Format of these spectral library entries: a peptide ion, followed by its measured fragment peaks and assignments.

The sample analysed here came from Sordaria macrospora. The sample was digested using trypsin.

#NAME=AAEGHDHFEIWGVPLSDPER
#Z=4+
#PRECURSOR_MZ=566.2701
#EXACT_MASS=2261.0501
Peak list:
mz:159.092 ab:8 [imm(W)];
mz:175.119 ab:10 [y1];
mz:183.149 ab:16 [PL-CO internal];
mz:211.144 ab:6 [PL internal];
mz:227.102 ab:1 [PE internal];
mz:244.107 ab:3 [WG internal];
mz:245.092 ab:2;
mz:298.179 ab:2 [PLS internal];
mz:357.192 ab:2 [IWG internal];
mz:383.203 ab:1 [y3-H2O];
mz:384.188 ab:4 [y3-NH3];
mz:395.195 ab:2;
mz:401.214 ab:61 [y3];
mz:413.202 ab:5 [PLSD internal];
mz:419.185 ab:1;
mz:432.258 ab:2;
mz:433.183 ab:1 [b8(2+)];
mz:438.207 ab:1 [a5];
mz:466.203 ab:2 [b5];
mz:483.706 ab:1;
mz:511.725 ab:1;
mz:516.242 ab:4 [y4];
mz:531.326 ab:2;
mz:540.242 ab:6;
mz:581.230 ab:3 [b6];
mz:582.760 ab:1;
mz:595.758 ab:2;
mz:603.274 ab:37 [y5];
mz:617.269 ab:1;
mz:624.289 ab:1;
mz:633.299 ab:2;
mz:647.287 ab:3 [b11(2+)];
mz:690.294 ab:1 [a7];
mz:698.342 ab:2 [y6-H2O];
mz:711.330 ab:1;
mz:716.358 ab:20 [y6];
mz:718.289 ab:4 [b7];
mz:723.285 ab:1;
mz:770.361 ab:4;
mz:795.400 ab:4 [y7-H2O];
mz:813.411 ab:44 [y7];
mz:865.362 ab:3 [b8];
mz:885.390 ab:5;
mz:966.400 ab:1 [a9];
mz:976.395 ab:1 [b9-H2O];
mz:994.401 ab:29 [b9];
mz:1022.442 ab:2;
mz:1061.468 ab:2;
mz:1079.478 ab:5;
mz:1089.480 ab:3 [b10-H2O];
mz:1106.503 ab:3;
mz:1107.487 ab:21 [b10];
mz:1208.507 ab:6;
mz:1221.524 ab:11;
mz:1237.497 ab:3;
mz:1279.553 ab:4;
mz:1332.576 ab:6 [b12-H2O];
mz:1350.592 ab:100 [b12];
mz:1449.645 ab:7 [b13]
//
ID confidence: 99%

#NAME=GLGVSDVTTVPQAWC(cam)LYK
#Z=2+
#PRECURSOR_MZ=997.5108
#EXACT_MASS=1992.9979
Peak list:
mz:138.053 ab:4;
mz:143.118 ab:4 [a2];
mz:147.113 ab:4 [y1];
mz:157.097 ab:4 [GV internal];
mz:159.091 ab:4 [imm(W)];
mz:171.113 ab:12 [b2];
mz:173.128 ab:6 [VT-CO internal];
mz:201.124 ab:3 [VT internal];
mz:204.087 ab:3;
mz:204.135 ab:3;
mz:226.119 ab:4 [PQ internal];
mz:228.134 ab:17 [b3];
mz:270.183 ab:3 [LGV internal];
mz:282.180 ab:3;
mz:284.125 ab:4;
mz:297.153 ab:7 [PQA internal];
mz:299.207 ab:13 [a4];
mz:301.784 ab:4;
mz:310.176 ab:3 [y2];
mz:311.645 ab:2;
mz:327.202 ab:3 [b4];
mz:358.209 ab:20;
mz:359.158 ab:3 [GVSD internal];
mz:369.213 ab:2;
mz:464.216 ab:7;
mz:483.237 ab:4 [PQAW internal];
mz:511.249 ab:3 [b6-H2O];
mz:583.292 ab:16 [y4];
mz:600.333 ab:3 [a7];
mz:610.315 ab:12 [b7-H2O];
mz:625.366 ab:6;
mz:628.333 ab:8 [b7];
mz:648.329 ab:3;
mz:728.359 ab:4;
mz:731.367 ab:2;
mz:756.349 ab:6 [PQAWC(cam)L internal];
mz:769.373 ab:7 [y5];
mz:795.391 ab:2;
mz:813.408 ab:3;
mz:840.411 ab:4 [y6];
mz:875.421 ab:2 [y15-NH3(2+)];
mz:893.463 ab:4;
mz:911.479 ab:4 [b10-H2O];
mz:919.408 ab:5;
mz:964.475 ab:3;
mz:1040.530 ab:4;
mz:1065.519 ab:100 [y8];
mz:1163.595 ab:4;
mz:1164.575 ab:12 [y9];
mz:1165.594 ab:15;
mz:1185.576 ab:3;
mz:1203.590 ab:3;
mz:1221.597 ab:3;
mz:1265.626 ab:14 [y10];
mz:1278.637 ab:3;
mz:1348.694 ab:3 [y11-H2O];
mz:1366.677 ab:15 [y11];
mz:1367.680 ab:21 [y11+i];
mz:1371.627 ab:2;
mz:1466.728 ab:3;
mz:1581.769 ab:9;
mz:1667.798 ab:5 [y14];
mz:1668.801 ab:16;
mz:1993.924 ab:12
//
ID confidence: 99%